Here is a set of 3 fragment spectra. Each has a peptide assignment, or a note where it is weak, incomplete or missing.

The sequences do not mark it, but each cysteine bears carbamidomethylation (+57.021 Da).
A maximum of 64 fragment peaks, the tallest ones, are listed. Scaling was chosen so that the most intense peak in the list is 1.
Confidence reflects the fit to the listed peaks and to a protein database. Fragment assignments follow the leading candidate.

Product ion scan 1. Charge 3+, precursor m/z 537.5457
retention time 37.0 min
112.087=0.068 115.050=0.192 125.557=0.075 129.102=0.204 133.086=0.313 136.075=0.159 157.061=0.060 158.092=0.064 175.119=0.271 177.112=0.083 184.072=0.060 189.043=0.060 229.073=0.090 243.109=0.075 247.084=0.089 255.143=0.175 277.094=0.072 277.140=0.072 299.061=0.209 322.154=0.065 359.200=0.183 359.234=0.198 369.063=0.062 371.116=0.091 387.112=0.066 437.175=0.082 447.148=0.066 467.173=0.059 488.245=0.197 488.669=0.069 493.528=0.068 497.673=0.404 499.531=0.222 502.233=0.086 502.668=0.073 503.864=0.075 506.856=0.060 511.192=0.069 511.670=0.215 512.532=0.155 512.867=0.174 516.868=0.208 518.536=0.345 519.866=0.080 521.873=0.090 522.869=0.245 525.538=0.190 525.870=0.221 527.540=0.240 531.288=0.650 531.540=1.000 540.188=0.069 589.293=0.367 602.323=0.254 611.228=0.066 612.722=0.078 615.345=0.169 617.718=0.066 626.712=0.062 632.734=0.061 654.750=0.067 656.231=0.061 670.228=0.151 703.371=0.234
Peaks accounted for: {"y1 +R": 175.119, "y3 +SP": 359.200, "y4 +E": 488.245, "y5 +T": 589.293, "y11²⁺": 611.228, "y12²⁺ +S": 654.750, "y14³⁺ +ST": 499.531, "y15³⁺ +G": 518.536, "b2 +GG": 115.050, "y1-NH3": 158.092, "y2-NH3": 255.143, "b3-H2O": 184.072, "precursor-H2O³⁺": 531.540, "Imm-R-NH3": 112.087, "Imm-Y": 136.075}
Assignment: GGSTSYGTGSETESPR with a calcium ion in place of two protons (+37.947 Da) (unlocalised)
P(correct): 40%

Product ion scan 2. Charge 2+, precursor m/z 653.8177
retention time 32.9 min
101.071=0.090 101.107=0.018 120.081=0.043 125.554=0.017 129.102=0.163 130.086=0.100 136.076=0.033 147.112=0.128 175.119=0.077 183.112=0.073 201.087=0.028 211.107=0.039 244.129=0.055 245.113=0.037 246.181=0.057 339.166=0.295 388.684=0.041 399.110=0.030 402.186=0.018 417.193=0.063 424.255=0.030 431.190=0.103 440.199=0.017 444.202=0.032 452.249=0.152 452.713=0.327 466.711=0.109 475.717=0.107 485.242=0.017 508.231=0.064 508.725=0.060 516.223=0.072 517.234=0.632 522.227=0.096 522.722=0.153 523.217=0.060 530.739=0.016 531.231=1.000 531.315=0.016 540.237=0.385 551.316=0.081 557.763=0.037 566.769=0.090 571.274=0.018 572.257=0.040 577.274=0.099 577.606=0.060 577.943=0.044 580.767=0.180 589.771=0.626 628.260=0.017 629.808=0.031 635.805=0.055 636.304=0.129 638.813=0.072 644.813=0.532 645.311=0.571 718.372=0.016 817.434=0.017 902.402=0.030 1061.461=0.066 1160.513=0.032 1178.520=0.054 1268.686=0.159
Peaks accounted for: -
Assignment: not identified

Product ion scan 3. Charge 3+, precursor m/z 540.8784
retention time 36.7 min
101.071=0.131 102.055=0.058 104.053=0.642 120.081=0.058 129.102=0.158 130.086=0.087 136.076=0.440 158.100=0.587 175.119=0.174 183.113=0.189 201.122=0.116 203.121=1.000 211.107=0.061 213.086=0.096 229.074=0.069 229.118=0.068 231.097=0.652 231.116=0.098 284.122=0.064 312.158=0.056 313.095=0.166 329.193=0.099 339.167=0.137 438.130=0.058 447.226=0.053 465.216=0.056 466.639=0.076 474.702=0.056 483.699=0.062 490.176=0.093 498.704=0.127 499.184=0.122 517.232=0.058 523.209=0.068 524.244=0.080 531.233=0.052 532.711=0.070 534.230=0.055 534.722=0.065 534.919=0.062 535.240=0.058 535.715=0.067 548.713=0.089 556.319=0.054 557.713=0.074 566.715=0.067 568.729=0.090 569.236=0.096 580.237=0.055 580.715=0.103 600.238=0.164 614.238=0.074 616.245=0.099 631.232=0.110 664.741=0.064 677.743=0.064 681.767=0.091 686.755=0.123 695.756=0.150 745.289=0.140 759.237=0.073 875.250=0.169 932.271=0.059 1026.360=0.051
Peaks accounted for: {"y2 +PD": 231.097, "y7": 875.250, "b2 +MV": 231.116, "y2-H2O": 213.086, "a2": 203.121, "Imm-E": 102.055, "Imm-M": 104.053, "Imm-Y": 136.076}
Assignment: MVETALTPDACYPD plus a calcium ion in place of two protons (+37.947 Da), site not determined
P(correct): 40%

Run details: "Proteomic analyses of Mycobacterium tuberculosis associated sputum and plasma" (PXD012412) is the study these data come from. The study covers Mycobacterium tuberculosis and Homo sapiens. The enzyme used for digestion was trypsin. Fragmentation was carried out by HCD, with Q Exactive as the instrument.